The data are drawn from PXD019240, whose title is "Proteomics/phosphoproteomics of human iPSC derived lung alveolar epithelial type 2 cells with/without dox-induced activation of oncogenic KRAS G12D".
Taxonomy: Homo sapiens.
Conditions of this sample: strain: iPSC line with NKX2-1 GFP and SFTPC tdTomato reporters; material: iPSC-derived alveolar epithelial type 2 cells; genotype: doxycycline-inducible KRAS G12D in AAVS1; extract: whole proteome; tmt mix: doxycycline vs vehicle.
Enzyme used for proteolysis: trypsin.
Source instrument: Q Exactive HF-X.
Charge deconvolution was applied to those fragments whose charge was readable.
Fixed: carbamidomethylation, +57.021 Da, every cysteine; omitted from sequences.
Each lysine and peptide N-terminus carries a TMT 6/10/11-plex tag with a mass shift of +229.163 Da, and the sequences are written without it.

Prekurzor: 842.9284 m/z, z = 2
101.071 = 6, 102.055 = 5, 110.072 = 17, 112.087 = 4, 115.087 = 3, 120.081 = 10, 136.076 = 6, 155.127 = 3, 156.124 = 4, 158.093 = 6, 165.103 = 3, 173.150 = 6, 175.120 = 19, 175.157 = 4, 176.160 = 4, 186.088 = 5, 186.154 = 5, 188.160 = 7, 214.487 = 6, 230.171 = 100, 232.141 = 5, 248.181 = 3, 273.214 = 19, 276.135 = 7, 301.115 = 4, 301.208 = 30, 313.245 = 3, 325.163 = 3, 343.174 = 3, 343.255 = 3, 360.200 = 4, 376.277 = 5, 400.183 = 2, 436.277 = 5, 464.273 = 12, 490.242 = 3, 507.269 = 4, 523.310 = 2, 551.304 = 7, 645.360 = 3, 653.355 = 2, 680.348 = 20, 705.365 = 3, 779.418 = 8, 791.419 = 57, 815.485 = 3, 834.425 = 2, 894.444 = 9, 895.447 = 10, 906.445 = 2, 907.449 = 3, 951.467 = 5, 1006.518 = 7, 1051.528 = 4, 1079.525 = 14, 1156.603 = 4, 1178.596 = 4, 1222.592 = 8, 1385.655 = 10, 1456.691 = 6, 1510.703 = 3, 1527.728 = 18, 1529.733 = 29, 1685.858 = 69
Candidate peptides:
* AYSEVDGQVFQGR [confident]
Modified residues: only the fixed ones | Bonds covered: 12 of 12 | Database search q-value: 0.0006 | Source protein: Probable RNA-binding protein 19 (RBM19, Q9Y4C8) | Residues: 459-471 | Observed mass: 1683.842 Da
Fragment matches: 175.120 is y1 | 232.141 is y2 | 360.200 is y3 | 507.269 is y4 | 791.419 is y7 | 906.445 is y8 | 301.208 is b1 | 464.273 is b2 | 551.304 is b3 | 680.348 is b4 | 779.418 is b5 | 894.444 is b6 | 951.467 is b7 | 1079.525 is b8 | 1178.596 is b9 | 158.093 is y1-NH3 | 343.174 is y3-NH3 | 490.242 is y4-NH3 | 273.214 is a1 | 436.277 is a2 | 523.310 is a3 | 1051.528 is a8 | 834.425 is parent-NH3²⁺ | 301.115 is internal DGQ | 400.183 is internal VDGQ | 101.071 is Imm-Q | 102.055 is Imm-E | 112.087 is Imm-R-NH3 | 120.081 is Imm-F | 136.076 is Imm-Y | 230.171 is intact tag